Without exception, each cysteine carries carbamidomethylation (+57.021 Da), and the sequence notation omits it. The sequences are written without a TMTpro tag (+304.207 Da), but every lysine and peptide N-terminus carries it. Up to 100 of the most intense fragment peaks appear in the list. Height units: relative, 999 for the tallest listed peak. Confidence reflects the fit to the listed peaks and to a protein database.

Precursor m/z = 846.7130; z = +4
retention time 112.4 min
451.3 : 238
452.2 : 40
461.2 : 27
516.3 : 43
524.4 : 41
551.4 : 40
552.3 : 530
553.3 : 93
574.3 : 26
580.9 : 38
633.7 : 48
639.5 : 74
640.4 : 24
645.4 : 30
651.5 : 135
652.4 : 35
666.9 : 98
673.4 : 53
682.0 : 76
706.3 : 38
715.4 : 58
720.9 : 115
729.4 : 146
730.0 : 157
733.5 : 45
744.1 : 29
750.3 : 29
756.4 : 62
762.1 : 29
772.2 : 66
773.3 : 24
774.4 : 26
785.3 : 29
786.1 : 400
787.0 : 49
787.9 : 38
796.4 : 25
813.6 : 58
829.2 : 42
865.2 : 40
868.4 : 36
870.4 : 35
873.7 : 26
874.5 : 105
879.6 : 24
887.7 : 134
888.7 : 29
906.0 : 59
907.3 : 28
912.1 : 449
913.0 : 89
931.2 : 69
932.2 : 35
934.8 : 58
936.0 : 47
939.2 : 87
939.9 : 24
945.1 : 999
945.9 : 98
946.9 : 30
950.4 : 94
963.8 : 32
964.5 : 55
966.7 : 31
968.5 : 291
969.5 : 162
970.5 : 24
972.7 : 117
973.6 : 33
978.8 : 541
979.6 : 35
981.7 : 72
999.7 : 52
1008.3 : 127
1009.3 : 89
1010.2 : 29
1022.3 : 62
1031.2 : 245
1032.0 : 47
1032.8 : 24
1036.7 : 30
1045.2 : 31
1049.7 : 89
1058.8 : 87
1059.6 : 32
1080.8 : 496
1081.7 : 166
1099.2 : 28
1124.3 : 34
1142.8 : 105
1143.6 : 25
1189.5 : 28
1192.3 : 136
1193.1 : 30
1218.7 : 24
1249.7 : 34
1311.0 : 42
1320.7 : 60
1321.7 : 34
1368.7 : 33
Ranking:
#1 VPTLLQHLASM(ox)DFSTVVSEEDLVTK [very high]
Chemical formula: C138[13C]14H249N31[15N]4O48S; Theoretical neutral mass: 3382.8191 Da; Precursor error: +1.1 ppm; Source protein: Retinol-binding protein 3 (RBP3, P10745); Position in protein: 347-371; Precursor neutral mass: 3382.823 Da; Residues whose order the peaks leave open: V1-L4, L5-F13, S14-V16, S18-E19, E20-L22
Ion assignments:
* 552.3 = y2+
* 1080.8 = b17++
* 1031.2 = b16++
* 451.3 = y1+
* 651.5 = y3+
* 887.7 = b13++
* 1008.3 = y6+
* 972.7 = b15-H2O++
* 553.3 = y2+ isotope
* 1009.3 = y6+ isotope
* 715.4 = b4+
* 452.2 = y1+ isotope
* 652.4 = y3+ isotope

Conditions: Species sampled: Homo sapiens. For digestion, trypsin was used. Precursors were fragmented using CID; instrument: Orbitrap Eclipse. Low-resolution MS/MS; allow 0.5 m/z on fragment masses.